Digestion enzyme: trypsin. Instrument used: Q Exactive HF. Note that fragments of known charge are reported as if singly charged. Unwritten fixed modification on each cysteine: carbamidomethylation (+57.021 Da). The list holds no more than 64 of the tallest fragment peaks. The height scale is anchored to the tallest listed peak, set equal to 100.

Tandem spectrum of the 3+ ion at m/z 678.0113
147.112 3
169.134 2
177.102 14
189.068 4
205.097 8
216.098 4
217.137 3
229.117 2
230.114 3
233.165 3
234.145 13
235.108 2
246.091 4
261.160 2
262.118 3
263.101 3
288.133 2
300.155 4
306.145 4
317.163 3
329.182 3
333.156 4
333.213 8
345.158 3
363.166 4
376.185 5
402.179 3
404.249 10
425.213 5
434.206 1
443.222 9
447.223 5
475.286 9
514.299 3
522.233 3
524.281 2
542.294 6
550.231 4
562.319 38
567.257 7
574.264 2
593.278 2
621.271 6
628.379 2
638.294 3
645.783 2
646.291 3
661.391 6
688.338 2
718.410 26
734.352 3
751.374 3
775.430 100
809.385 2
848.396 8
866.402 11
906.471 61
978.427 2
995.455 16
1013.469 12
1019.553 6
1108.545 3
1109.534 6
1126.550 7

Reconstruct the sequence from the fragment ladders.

Taking the precursor at m/z 678.0113 with its charge of 3+, we get a neutral mass of 2031.012 Da.

y fragments, read from the C-terminus, starting with one water and one proton (19.018):
y1 147.112: +128.094 = K
y2 234.145: +87.033 = S
y3 333.213: +99.068 = V
y4 404.249: +71.036 = A
y5 475.286: +71.037 = A
y6 562.319: +87.033 = S
y7 661.391: +99.072 = V
y8 718.410: +57.019 = G
y9 775.430: +57.020 = G
y10 906.471: +131.041 = M
y11 1019.553: +113.082 = L/I
MH+ minus the last y ion: 1012.47 = unidentified residues

b ladder, starting at 1.007 for a proton, read from the N-terminus:
b2 205.097: +204.090 = a gap consistent with F + G
b3 306.145: +101.048 = T
b5 567.257: +261.112 = a gap consistent with F + N
b6 638.294: +71.037 = A
b7 751.374: +113.080 = L/I
b8 866.402: +115.028 = D
b9 1013.469: +147.067 = F
b10 1126.550: +113.081 = L/I

Putting the steps together: (204.090 Da)T(261.112 Da)ALDFLMGGVSAAVSK. This is not a full sequence. Each L may be isoleucine.

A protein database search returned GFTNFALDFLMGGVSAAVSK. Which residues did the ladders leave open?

GF accounts for the 204.090 gap (calc. 204.090).
NF accounts for the 261.112 gap (calc. 261.111).
Peptide mass: 2031.014 Da (calculated).

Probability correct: 99%
Peak annotations:
y_1	147.112
a_2	177.102
int(MG)	189.068
b_2	205.097
int(TN)	216.098
int(LD)	229.117
int(SAA)	230.114
int(FL-CO)	233.165
y_2	234.145
int(DF-CO)	235.108
int(MGG)	246.091
int(FL)	261.160
int(NF)	262.118
int(DF)	263.101
b_3-H2O	288.133
int(ALD)	300.155
b_3	306.145
int(VSAA)	329.182
int(NFA)	333.156
y_3	333.213
int(MGGV)	345.158
int(FTN)	363.166
int(LDF)	376.185
b_4-H2O	402.179
y_4	404.249
int(TNFA)	434.206
int(FALD)	447.223
y_5	475.286
b_5-NH3	550.231
y_6	562.319
b_5	567.257
b_6-NH3	621.271
b_6	638.294
y_7	661.391
y_8	718.410
b_7-NH3	734.352
b_7	751.374
y_9	775.430
b_8-H2O	848.396
b_8	866.402
y_10	906.471
b_9-H2O	995.455
b_9	1013.469
y_11	1019.553
b_10-H2O	1108.545
b_10-NH3	1109.534
b_10	1126.550